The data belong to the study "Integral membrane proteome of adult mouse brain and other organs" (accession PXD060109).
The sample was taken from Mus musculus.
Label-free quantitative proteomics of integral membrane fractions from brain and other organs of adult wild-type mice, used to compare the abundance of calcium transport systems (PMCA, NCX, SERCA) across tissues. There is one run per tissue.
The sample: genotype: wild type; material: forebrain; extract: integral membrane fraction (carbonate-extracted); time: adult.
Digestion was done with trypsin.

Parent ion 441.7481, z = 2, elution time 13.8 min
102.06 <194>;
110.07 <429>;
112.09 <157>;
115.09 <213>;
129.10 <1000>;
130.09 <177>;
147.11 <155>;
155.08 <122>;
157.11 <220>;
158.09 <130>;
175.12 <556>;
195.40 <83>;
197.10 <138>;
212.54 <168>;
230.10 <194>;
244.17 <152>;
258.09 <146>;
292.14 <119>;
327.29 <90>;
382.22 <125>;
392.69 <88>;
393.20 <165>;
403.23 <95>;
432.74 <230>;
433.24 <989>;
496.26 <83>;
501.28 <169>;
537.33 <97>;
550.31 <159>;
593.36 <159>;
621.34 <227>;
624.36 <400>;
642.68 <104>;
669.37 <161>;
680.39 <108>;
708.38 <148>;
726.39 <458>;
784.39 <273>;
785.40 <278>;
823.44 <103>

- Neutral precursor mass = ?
  881.482 Da, where the mass equals 2 times (m/z − 1.00728).

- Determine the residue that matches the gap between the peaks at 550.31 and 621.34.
  The difference is 71.03, which corresponds to alanine (A), residue mass 71.04.

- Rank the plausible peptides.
  RGPAPAASR
Confidence: 99%

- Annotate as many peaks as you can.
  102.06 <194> ?;
110.07 <429> ?;
112.09 <157> imm. R-NH3;
115.09 <213> ?;
129.10 <1000> ?;
130.09 <177> ?;
147.11 <155> ?;
155.08 <122> ?;
157.11 <220> y1-H2O;
158.09 <130> y1-NH3;
175.12 <556> y1;
195.40 <83> ?;
197.10 <138> b2-NH3;
212.54 <168> ?;
230.10 <194> ?;
244.17 <152> ?;
258.09 <146> ?;
292.14 <119> ?;
327.29 <90> ?;
382.22 <125> b4;
392.69 <88> ?;
393.20 <165> ?;
403.23 <95> ?;
432.74 <230> precursor-H2O^2+;
433.24 <989> precursor-NH3^2+;
496.26 <83> ?;
501.28 <169> y5;
537.33 <97> ?;
550.31 <159> b6;
593.36 <159> a7;
621.34 <227> b7;
624.36 <400> ?;
642.68 <104> ?;
669.37 <161> y7;
680.39 <108> a8;
708.38 <148> b8;
726.39 <458> y8;
784.39 <273> ?;
785.40 <278> ?;
823.44 <103> ?

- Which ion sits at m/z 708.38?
  The peak at m/z 708.38 is assigned to b8, which represents the first 8 residues (RGPAPAAS), charge 1+.

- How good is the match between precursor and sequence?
  Using the theoretical m/z of 441.7489, one obtains an error of -1.7 ppm.